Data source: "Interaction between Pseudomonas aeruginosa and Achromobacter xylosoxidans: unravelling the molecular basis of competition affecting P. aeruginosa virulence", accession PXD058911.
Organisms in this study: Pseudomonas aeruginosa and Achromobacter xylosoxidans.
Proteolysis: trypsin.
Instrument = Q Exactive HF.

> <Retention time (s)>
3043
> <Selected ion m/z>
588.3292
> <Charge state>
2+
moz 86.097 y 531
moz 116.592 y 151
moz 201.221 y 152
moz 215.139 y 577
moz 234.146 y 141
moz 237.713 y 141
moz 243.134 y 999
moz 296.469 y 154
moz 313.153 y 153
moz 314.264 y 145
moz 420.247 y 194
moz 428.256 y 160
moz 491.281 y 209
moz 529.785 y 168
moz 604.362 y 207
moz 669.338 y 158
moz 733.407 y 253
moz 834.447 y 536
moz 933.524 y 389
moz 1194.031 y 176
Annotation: 86.10: Imm-L/I | 215.14: a2 | 234.15: y2 | 243.13: b2 | 420.25: y4 | 491.28: y5 | 604.36: y6 | 733.41: y7 | 834.45: y8 | 933.52: y9
Candidate peptides:
- LEVTQ[Deamidated]LASVSK, high, 99%
Modified residues: deamidation on Q5
Chemical formula: C51H90N12O19
Precursor mass error: -0.6 ppm
Bonds covered: 7 of 10
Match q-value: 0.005